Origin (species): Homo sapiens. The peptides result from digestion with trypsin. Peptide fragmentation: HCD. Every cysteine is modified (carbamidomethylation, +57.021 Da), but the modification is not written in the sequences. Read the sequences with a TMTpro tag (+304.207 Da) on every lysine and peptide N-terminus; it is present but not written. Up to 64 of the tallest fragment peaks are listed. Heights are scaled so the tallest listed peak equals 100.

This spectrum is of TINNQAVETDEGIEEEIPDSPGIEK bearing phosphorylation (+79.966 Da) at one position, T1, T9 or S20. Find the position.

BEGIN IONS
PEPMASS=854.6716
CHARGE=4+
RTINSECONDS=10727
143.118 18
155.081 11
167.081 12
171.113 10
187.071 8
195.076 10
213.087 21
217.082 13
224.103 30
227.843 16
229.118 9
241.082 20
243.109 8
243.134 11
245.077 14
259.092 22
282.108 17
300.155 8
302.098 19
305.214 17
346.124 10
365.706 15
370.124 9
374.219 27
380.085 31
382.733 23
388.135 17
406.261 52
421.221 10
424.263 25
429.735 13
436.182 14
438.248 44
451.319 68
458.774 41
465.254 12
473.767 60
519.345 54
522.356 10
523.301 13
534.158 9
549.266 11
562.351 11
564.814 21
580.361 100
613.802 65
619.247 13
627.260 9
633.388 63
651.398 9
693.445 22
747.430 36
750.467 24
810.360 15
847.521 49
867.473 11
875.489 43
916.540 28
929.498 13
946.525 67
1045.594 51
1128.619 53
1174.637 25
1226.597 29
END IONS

S20 is the modified position, so the peptide reads TINNQAVETDEGIEEEIPDS[+79.9663]PGIEK. The site that agrees with y8^2 at 613.802 and y8 at 1226.597 is S20 and not T9. Looking at y8^2 at 613.802, b3 at 633.388 and b6 at 946.525, the match is with S20, not with T1.

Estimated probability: 99%
Annotation: {"y1": 451.319, "y2": 580.361, "y3": 693.445, "y4": 750.467, "y5": 847.521, "y5^2": 424.263, "y8": 1226.597, "y8^2": 613.802, "b1": 406.261, "b2": 519.345, "b3": 633.388, "b4": 747.430, "b5": 875.489, "b6": 946.525, "b7": 1045.594, "b8": 1174.637, "y2-18": 562.351, "y6-98": 916.540, "y6-98^2": 458.774, "y8-98": 1128.619, "y8-98^2": 564.814, "b6-17": 929.498, "internal-AV-28": 143.118, "internal-PG": 155.081, "internal-AV": 171.113, "internal-EG": 187.071, "internal-PD": 213.087, "internal-TD": 217.082, "internal-VE": 229.118, "internal-EE-18": 241.082, "internal-NQ": 243.109, "internal-IE": 243.134, "internal-DE": 245.077, "internal-EE": 259.092, "internal-AVE": 300.155, "internal-DEG": 302.098, "internal-ETD": 346.124, "internal-EEE-18": 370.124, "internal-PDS[+79.9663]": 380.085, "internal-EEE": 388.135, "internal-PDS[+79.9663]PG": 534.158, "whole tag": 305.214}